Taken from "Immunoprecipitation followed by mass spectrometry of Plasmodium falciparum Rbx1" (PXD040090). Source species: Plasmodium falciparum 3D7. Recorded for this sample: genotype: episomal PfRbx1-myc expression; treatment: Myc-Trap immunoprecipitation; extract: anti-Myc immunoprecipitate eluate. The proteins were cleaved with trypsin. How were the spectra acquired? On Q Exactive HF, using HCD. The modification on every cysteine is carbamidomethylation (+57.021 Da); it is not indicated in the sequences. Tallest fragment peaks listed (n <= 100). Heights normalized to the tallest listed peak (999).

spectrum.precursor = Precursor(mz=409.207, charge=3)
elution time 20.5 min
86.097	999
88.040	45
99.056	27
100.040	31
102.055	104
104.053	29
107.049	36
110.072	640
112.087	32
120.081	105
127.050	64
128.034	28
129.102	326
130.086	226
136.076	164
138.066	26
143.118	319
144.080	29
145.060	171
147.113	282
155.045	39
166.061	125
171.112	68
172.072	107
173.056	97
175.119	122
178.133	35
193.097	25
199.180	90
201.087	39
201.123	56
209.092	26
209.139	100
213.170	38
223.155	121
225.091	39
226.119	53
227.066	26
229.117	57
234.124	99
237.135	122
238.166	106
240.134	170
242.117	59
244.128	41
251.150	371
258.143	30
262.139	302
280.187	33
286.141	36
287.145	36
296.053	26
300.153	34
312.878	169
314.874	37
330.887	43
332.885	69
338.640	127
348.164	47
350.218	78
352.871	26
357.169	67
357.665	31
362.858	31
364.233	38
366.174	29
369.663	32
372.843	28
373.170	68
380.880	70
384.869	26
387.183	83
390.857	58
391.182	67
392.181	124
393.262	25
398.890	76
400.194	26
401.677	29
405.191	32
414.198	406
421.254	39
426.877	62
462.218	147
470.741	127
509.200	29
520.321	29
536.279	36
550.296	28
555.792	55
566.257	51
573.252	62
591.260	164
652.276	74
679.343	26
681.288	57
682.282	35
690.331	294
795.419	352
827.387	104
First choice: N[+0.9840]GILHVEAEDK
Probability correct: 0.99
Runners-up: none close
Mods: deamidation on N1
Elemental formula: C52H84N14O20
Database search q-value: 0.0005
Measured neutral mass: 1224.599 Da
What each peak is: 86.10 L/I immonium, 110.07 H immonium, 414.20 y7(2+), 251.15 int(LH), 129.10 y1-H2O, 143.12 int(GI-CO), 262.14 y2, 690.33 y6, 147.11 y1, 130.09 y1-NH3, 145.06 a2, 591.26 y5, 462.22 y4, 470.74 y8(2+), 237.14 int(HV), 223.16 int(LH-CO), 827.39 y7, 102.06 E immonium, 209.14 int(HV-CO), 173.06 b2, 350.22 int(LHV), 171.11 int(GI), 373.17 y3-H2O, 391.18 y3, 573.25 y5-H2O, 229.12 int(VE), 201.12 int(VE-CO), 555.79 y10(2+), 348.16 int(HVE-H2O), 88.04 a1, 244.13 y2-H2O, 155.05 b2-H2O, 421.25 int(GILH), 201.09 int(EA), 364.23 int(ILH), 536.28 b5, 286.14 b3, 300.15 int(VEA), 405.19 y7-H2O(2+), 258.14 a3, 366.17 int(HVE)